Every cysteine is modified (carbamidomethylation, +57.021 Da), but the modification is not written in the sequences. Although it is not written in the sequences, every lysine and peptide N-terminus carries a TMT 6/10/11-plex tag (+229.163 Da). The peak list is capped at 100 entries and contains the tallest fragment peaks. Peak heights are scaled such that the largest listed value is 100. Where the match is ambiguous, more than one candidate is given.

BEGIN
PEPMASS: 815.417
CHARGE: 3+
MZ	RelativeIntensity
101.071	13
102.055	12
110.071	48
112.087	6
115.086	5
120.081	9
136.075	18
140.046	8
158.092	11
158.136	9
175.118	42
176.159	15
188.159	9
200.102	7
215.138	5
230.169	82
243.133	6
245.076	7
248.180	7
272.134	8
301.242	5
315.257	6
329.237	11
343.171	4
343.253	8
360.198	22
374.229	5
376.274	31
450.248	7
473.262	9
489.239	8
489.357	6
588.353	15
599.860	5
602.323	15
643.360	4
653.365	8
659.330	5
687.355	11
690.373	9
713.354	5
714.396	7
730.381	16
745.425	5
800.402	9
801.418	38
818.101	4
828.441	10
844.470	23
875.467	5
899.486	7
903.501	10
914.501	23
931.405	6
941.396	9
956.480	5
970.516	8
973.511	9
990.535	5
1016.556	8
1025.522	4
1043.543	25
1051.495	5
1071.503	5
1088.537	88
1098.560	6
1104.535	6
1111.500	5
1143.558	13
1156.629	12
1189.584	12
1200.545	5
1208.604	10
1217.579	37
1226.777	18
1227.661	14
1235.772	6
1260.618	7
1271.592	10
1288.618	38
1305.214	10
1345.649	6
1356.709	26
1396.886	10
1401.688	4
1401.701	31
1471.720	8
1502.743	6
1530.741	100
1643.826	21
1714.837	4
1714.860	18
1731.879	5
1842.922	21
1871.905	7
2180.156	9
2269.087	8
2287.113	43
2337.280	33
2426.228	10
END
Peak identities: {"y1": 175.12, "y3": 360.20, "y4": 489.24, "y5": 602.32, "y6": 730.38, "y7": 801.42, "y8": 914.50, "y9": 1043.54, "y10": 1156.63, "y11": 1227.66, "y12": 1356.71, "y13": 1471.72, "y16": 1871.91, "y18^2": 1051.50, "b1": 343.25, "b5": 844.47, "b6": 973.51, "b7": 1088.54, "b8": 1217.58, "b9": 1288.62, "b10": 1401.70, "b11": 1530.74, "b12": 1643.83, "b13": 1714.86, "b14": 1842.92, "y1-NH3": 158.09, "y2-NH3": 272.13, "y3-NH3": 343.17, "y6-NH3": 713.35, "b6-NH3": 956.48, "b7-NH3": 1071.50, "b8-NH3": 1200.55, "b9-NH3": 1271.59, "a1": 315.26, "a8": 1189.58, "a9": 1260.62, "a11": 1502.74, "AQ internal": 200.10, "IE-CO internal": 215.14, "IE internal": 243.13, "DE internal": 245.08, "immonium Q": 101.07, "immonium E": 102.06, "immonium R-NH3": 112.09, "whole tag": 230.17}
Match: LTERDEDEAIEIAQIEANR [99%]
PTMs: only the fixed ones | Formula: C99[13C]4H171N28[15N]O39 | Theoretical neutral mass: 2443.2394 Da | Intensity explained: 61% | Cleavages seen: 15 of 18 | Protein match: Large ribosomal subunit protein mL46 (NEMVEDRAFT_v1g242097, A7S125) | Precursor neutral mass: 2443.229 Da | Order not fixed by the main ion series: T2-E3, R4-D5, A17-N18

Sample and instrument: The analysed material came from Nematostella vectensis. Cleaved with trypsin. Mass spectrometer: Q Exactive.